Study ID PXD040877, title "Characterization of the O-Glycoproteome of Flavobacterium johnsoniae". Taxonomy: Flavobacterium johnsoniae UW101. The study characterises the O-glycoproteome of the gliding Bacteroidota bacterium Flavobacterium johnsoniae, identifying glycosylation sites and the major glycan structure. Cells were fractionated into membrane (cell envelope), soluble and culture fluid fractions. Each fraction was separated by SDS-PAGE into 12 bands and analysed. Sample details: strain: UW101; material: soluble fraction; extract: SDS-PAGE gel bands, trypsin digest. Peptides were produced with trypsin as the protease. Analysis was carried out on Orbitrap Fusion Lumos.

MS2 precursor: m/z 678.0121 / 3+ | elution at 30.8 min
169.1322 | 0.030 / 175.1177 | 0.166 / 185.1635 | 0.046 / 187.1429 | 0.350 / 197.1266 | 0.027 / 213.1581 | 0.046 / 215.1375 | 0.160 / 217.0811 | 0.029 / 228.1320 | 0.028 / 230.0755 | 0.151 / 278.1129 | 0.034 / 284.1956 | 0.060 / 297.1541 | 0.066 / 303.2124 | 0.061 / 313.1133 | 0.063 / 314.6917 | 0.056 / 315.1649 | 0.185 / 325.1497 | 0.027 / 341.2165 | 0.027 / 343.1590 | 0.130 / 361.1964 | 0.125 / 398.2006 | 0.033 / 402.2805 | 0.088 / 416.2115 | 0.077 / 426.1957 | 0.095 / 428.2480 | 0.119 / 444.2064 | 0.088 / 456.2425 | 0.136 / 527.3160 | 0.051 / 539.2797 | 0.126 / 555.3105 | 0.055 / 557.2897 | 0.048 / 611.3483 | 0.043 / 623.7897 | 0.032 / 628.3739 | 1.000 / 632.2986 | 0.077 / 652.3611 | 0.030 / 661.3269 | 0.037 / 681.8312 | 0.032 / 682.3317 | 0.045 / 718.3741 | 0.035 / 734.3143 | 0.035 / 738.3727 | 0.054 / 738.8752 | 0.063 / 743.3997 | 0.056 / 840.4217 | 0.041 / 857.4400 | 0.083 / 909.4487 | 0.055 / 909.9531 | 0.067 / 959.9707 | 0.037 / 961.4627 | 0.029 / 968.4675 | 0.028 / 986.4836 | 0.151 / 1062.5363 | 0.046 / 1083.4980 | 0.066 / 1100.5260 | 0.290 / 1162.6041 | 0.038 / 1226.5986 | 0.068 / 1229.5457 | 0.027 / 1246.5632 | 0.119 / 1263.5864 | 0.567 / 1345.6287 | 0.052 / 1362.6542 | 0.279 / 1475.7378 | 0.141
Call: ITN[Deamidated]GGILVYNENDPEVKR
Posterior probability: 95%
Precursor error: -6.3 ppm; Share of listed intensity explained: 81%; Backbone bonds with an ion: 14 of 17; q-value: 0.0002; Source protein: Cytoplasmic peptidoglycan synthetase domain protein (Fjoh_0414, A5FMW6); Taxon: Flavobacterium johnsoniae; Precursor neutral mass: 2031.014 Da
Ion assignments: 175.1177 = y1; 185.1635 = LV-CO internal; 187.1429 = a2; 197.1266 = b2-H2O; 213.1581 = LV internal; 215.1375 = b2; 217.0811 = TN[Deamidated] internal; 228.1320 = GGI internal; 230.0755 = ND internal; 278.1129 = YN internal; 284.1956 = GIL internal; 303.2124 = y2; 314.6917 = y5++; 341.2165 = GGIL internal; 343.1590 = N[Deamidated]GGI internal; 402.2805 = y3; 416.2115 = a5; 426.1957 = b5-H2O; 444.2064 = b5; 539.2797 = b6-H2O; 557.2897 = b6; 611.3483 = y5-NH3; 623.7897 = y10-NH3++; 628.3739 = y5; 632.2986 = y10++; 652.3611 = b7-H2O; 681.8312 = y11++; 682.3317 = y11++ isotope; 738.3727 = y12++; 738.8752 = y12++ isotope; 743.3997 = y6; 840.4217 = y7-NH3; 857.4400 = y7; 909.4487 = y16++; 909.9531 = y16++ isotope; 959.9707 = y17++; 968.4675 = y8-H2O; 986.4836 = y8; 1083.4980 = y9-NH3; 1100.5260 = y9; 1246.5632 = y10-NH3; 1263.5864 = y10; 1345.6287 = y11-NH3; 1362.6542 = y11; 1475.7378 = y12